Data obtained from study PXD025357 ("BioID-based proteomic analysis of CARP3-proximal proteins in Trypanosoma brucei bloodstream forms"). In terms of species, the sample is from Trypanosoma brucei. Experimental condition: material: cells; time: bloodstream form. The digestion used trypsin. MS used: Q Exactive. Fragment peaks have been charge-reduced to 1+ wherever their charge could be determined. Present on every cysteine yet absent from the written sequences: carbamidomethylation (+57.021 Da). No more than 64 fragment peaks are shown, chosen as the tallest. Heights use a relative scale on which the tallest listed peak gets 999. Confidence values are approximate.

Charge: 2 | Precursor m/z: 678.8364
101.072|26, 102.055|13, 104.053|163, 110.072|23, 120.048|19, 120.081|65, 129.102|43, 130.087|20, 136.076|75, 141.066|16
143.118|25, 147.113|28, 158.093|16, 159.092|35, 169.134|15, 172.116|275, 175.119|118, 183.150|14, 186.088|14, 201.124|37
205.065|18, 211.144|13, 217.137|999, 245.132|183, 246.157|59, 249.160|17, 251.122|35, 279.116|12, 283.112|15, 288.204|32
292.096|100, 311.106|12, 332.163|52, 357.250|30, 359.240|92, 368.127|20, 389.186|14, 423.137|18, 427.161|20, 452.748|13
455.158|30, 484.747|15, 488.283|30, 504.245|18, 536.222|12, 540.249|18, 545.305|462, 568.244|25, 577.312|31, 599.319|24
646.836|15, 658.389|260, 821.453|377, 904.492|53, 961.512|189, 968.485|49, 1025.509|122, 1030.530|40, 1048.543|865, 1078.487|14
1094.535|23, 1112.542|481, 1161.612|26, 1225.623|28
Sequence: MISGM(ox)YLGEIAR 0.99
PTMs: oxidation on M5
Precursor error: +0.4 ppm
Bonds covered: 11 of 11
Precursor neutral mass: 1355.658 Da
Order not shown by the fragments: none
Fragment ions:
- y1, 175.119
- y2, 246.157
- y3, 359.240
- y4, 488.283
- y5, 545.305
- y6, 658.389
- y7, 821.453
- y8, 968.485
- y8 2+, 484.747
- y9, 1025.509
- y10, 1112.542
- y11, 1225.623
- b2, 245.132
- b3, 332.163
- b4, 389.186
- b5, 536.222
- y1-NH3, 158.093
- y8-CH4SO, 904.492
- y8-CH4SO 2+, 452.748
- y9-CH4SO, 961.512
- y10-CH4SO, 1048.543
- y10-H2O, 1094.535
- a2, 217.137
- precursor-CH4SO 2+, 646.836
- int(IS), 201.124
- int(GM(ox)), 205.065
- int(M(ox)Y-CO), 283.112
- int(SGM(ox)), 292.096
- int(M(ox)Y), 311.106
- int(GM(ox)Y), 368.127
- int(SGM(ox)Y), 455.158
- imm. E, 102.055
- imm. M, 104.053
- imm. Y, 136.076